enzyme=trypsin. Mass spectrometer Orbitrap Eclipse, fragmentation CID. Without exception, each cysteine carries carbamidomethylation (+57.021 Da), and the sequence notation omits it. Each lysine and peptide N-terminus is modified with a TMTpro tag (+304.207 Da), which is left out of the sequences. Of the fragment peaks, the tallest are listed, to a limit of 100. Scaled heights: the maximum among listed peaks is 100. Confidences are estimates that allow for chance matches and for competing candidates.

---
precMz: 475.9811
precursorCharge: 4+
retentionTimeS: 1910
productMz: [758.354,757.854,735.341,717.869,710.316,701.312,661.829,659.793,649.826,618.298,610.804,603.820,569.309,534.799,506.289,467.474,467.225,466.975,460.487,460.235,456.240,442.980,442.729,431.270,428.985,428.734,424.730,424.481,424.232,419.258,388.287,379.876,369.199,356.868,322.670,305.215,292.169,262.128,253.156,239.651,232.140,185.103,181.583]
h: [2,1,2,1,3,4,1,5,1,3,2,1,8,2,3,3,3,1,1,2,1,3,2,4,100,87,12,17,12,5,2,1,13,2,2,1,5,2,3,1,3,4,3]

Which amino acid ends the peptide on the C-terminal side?
Arginine (R).

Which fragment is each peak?
232.140 y2, 369.199 y3, 185.103 y3^2, 292.169 y5^2, 534.799 y9^2, 356.868 y9^3, 618.298 y10^2, 419.258 b1, 506.289 b2, 659.793 b8^2, 710.316 b9^2, 569.309 y10-H3PO4^2, 735.341 b4-H3PO4, 610.804 b8-H3PO4^2, 701.312 b9-H2O^2, 717.869 b10-H3PO4^2, 757.854 b10-H2O^2, 305.215 tag ion, 758.354 b10-H2O^2 M+1

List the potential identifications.
1. NSCS[Phospho]LTRDTIHGR (0.95)
2. NSCSLT[Phospho]RDTIHGR (0.05)

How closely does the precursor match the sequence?
The m/z should be 475.9810 in theory, so the error is +0.3 ppm.